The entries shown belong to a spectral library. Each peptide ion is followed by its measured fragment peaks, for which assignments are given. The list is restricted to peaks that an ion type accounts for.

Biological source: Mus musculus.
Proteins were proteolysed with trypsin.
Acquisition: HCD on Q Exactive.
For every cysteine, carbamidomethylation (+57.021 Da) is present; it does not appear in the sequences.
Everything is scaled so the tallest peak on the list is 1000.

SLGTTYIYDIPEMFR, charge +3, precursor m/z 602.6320
136.075 <651> = immonium Y / 173.128 <242> = a2+ / 175.119 <306> = y1+ / 183.112 <91> = b2-H2O+ / 199.107 <92> = internal PE-CO /
201.123 <604> = b2+ / 227.102 <118> = internal PE / 229.117 <125> = internal DI / 279.096 <85> = internal YD / 340.164 <238> = y5++ /
358.143 <55> = internal PEM / 442.228 <59> = b5-H2O+ / 453.226 <211> = y3+ / 582.268 <179> = y4+ / 605.295 <85> = b6-H2O+ /
679.320 <1000> = y5+ / 718.373 <100> = b7-H2O+ / 792.408 <153> = y6+ / 907.426 <126> = y7+ / 1070.500 <121> = y8+
ID confidence: near certain

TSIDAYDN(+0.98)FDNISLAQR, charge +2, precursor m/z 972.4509
136.075 <338> = immonium Y / 161.092 <131> = a2+ / 171.076 <132> = b2-H2O+ / 173.127 <138> = internal SI-CO / 175.118 <375> = y1+ /
189.086 <347> = b2+ / 201.122 <65> = internal SI / 229.117 <211> = internal ID / 284.160 <243> = b3-H2O+ / 300.154 <79> = internal IDA /
303.176 <188> = y2+ / 316.150 <192> = internal SID / 374.213 <405> = y3+ / 399.187 <70> = b4-H2O+ / 417.196 <251> = b4+ /
470.224 <174> = b5-H2O+ / 487.299 <134> = y4+ / 574.329 <682> = y5+ / 687.416 <266> = y6+ / 801.461 <379> = y7+ /
899.445 <86> = y8-NH3+ / 916.483 <531> = y8+ / 1063.549 <611> = y9+ / 1178.579 <935> = y10+ / 1276.592 <153> = y11-NH3+ /
1293.608 <1000> = y11+ / 1439.662 <65> = y12-NH3+ / 1456.668 <772> = y12+ / 1527.697 <404> = y13+ / 1642.726 <383> = y14+
ID confidence: near certain

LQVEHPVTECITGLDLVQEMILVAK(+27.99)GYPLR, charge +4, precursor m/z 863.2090
242.148 <263> = b2+ / 258.108 <111> = internal QE / 285.153 <68> = internal AK(+27.99)G / 286.139 <106> = internal GLD / 341.215 <69> = b3+ /
385.254 <675> = y3+ / 387.187 <116> = internal TGLD / 389.149 <72> = internal QEM / 548.318 <250> = y4+ / 605.337 <1000> = y5+ /
607.321 <95> = b5+ / 761.429 <534> = y6+ / 803.433 <101> = b7+ / 832.464 <792> = y7+ / 846.914 <91> = b15++ /
886.478 <85> = b8-H2O+ / 931.526 <615> = y8+ / 1033.535 <92> = b9+ / 1044.620 <537> = y9+ / 1157.691 <140> = y10+ /
1193.565 <268> = b10+ / 1306.650 <232> = b11+ / 1417.779 <94> = y12+ / 1545.834 <120> = y13+
ID confidence: very likely